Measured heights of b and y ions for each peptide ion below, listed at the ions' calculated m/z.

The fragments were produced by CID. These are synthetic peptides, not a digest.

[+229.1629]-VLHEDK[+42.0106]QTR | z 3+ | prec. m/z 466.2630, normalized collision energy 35
175.119 [8%](y1) 276.167 [42%](y2) 287.669 [5%](y4^2)
290.194 [65%](b3^2) 329.239 [19%](b1) 345.182 [4%](y5^2)
354.716 [48%](b4^2) 404.225 [26%](y3) 409.704 [7%](y6^2)
412.229 [44%](b5^2) 442.323 [100%](b2) 478.233 [10%](y7^2)
497.282 [23%](b6^2) 534.775 [4%](y8^2) 561.311 [21%](b7^2)
574.331 [40%](y4) 579.382 [50%](b3) 611.835 [10%](b8^2)
689.358 [61%](y5) 708.424 [2%](b4) 818.400 [46%](y6)
823.451 [3%](b5) 993.557 [1%](b6)

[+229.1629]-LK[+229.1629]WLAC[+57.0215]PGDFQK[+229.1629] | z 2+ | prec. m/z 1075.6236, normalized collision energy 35
343.254 [1%](b1) 376.276 [16%](y1) 504.334 [6%](y2)
615.875 [4%](b6^2) 651.403 [87%](y3) 700.512 [25%](b2)
750.426 [11%](b9^2) 766.430 [5%](y4) 823.451 [8%](y5)
886.591 [27%](b3) 887.989 [12%](b11^2) 904.500 [25%](y11^2)
920.504 [70%](y6) 999.676 [48%](b4) 1080.535 [7%](y7)
1151.572 [35%](y8) 1230.743 [44%](b6) 1264.656 [18%](y9)
1384.818 [3%](b8) 1450.735 [31%](y10) 1499.844 [100%](b9)
1646.913 [5%](b10) 1774.971 [15%](b11) 1807.993 [9%](y11)

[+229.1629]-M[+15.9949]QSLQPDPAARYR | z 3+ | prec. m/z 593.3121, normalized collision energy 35
367.209 [100%](y6^2) 473.249 [3%](y8^2) 494.283 [1%](y3)
505.264 [3%](b2) 565.320 [4%](y4) 636.358 [1%](y5)
705.380 [1%](b4) 733.410 [4%](y6) 833.439 [1%](b5)
1045.519 [18%](b7)

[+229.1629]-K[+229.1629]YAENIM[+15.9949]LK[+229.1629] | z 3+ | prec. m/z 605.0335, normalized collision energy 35
376.276 [43%](y1) 411.268 [14%](b3^2) 475.789 [71%](b4^2)
489.360 [43%](y2) 532.811 [71%](b5^2) 589.353 [100%](b6^2)
636.395 [29%](y3) 662.870 [57%](b7^2) 719.412 [14%](b8^2)

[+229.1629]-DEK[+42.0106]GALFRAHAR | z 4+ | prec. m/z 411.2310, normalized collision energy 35
290.840 [2%](y7^3) 314.519 [4%](y8^3) 322.676 [12%](b3^2)
333.526 [9%](y9^3) 345.197 [4%](b1) 351.187 [5%](b4^2)
379.214 [14%](y6^2) 386.706 [2%](b5^2) 390.228 [9%](y10^3)
433.242 [2%](y11^3) 435.756 [18%](y7^2) 471.275 [15%](y8^2)
474.240 [4%](b2) 489.935 [2%](b11^3) 499.786 [100%](y9^2)
644.345 [2%](b3) 701.367 [4%](b4) 772.404 [2%](b5)

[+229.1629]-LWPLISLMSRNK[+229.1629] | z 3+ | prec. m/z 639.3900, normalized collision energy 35
323.714 [1%](y3^2) 343.254 [29%](b1) 367.230 [2%](y4^2)
376.276 [11%](y1) 432.750 [1%](y5^2) 489.292 [6%](y6^2)
490.319 [17%](y2) 529.334 [31%](b2) 532.808 [5%](y7^2)
589.350 [6%](y8^2) 626.386 [1%](b3) 646.420 [4%](y3)
694.418 [100%](y10^2) 713.926 [12%](b10^2) 733.452 [3%](y4)
739.470 [15%](b4) 770.947 [13%](b11^2) 787.458 [48%](y11^2)
852.555 [6%](b5) 864.492 [4%](y5) 939.586 [7%](b6)
977.576 [1%](y6) 1052.671 [3%](b7) 1064.608 [5%](y7)
1177.693 [1%](y8) 1183.711 [1%](b8) 1387.829 [3%](y10)

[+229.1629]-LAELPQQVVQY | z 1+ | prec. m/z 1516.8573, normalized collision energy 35
543.334 [33%](b3) 636.335 [1%](y5) 656.418 [63%](b4)
753.471 [3%](b5) 861.446 [22%](y7) 881.529 [15%](b6)
974.531 [7%](y8) 1009.588 [45%](b7) 1108.656 [84%](b8)
1174.610 [20%](y10) 1207.725 [82%](b9) 1335.783 [100%](b10)

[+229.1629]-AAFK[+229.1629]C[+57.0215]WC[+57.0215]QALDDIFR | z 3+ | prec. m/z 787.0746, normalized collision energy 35
301.207 [6%](b1) 322.187 [3%](y2) 372.244 [7%](b2)
425.227 [4%](y7^2) 435.271 [49%](y3) 438.789 [10%](b4^2)
518.804 [10%](b5^2) 519.313 [10%](b3) 550.298 [50%](y4)
611.844 [18%](b6^2) 665.325 [7%](y5) 691.859 [29%](b7^2)
742.326 [7%](y11^2) 755.889 [29%](b8^2) 778.409 [3%](y6)
791.407 [25%](b9^2) 847.949 [11%](b10^2) 849.446 [15%](y7)
876.571 [4%](b4) 905.463 [68%](b11^2) 920.955 [10%](y12^2)
962.976 [100%](b12^2) 977.505 [7%](y8) 994.490 [12%](y13^2)
1019.518 [21%](b13^2) 1030.008 [25%](y14^2) 1036.601 [3%](b5)
1093.052 [14%](b14^2) 1137.536 [10%](y9) 1222.681 [3%](b6)
1323.615 [6%](y10) 1382.711 [1%](b7) 1483.646 [4%](y11)

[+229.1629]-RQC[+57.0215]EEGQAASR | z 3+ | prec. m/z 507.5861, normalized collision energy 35
167.098 [1%](y3^2) 175.119 [24%](y1) 193.639 [3%](b1^2)
202.616 [3%](y4^2) 257.669 [13%](b2^2) 262.151 [12%](y2)
333.188 [20%](y3) 337.684 [7%](b3^2) 359.678 [2%](y7^2)
386.271 [10%](b1) 402.205 [37%](b4^2) 404.225 [46%](y4)
424.199 [2%](y8^2) 466.727 [75%](b5^2) 495.237 [77%](b6^2)
514.330 [8%](b2) 532.284 [14%](y5) 559.267 [96%](b7^2)
568.243 [7%](y10^2) 589.305 [68%](y6) 594.785 [55%](b8^2)
630.304 [100%](b9^2) 674.361 [90%](b3) 718.348 [40%](y7)
803.403 [3%](b4) 847.390 [8%](y8) 1007.421 [5%](y9)

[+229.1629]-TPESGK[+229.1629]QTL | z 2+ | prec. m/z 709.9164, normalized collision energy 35
331.218 [31%](b1) 361.208 [2%](y3) 431.763 [2%](y6^2)
496.285 [2%](y7^2) 529.816 [10%](b6^2) 544.811 [19%](y8^2)
557.313 [18%](b3) 593.845 [19%](b7^2) 644.345 [43%](b4)
701.367 [61%](b5) 718.466 [2%](y4) 775.488 [5%](y5)
862.520 [22%](y6) 991.562 [2%](y7) 1088.615 [100%](y8)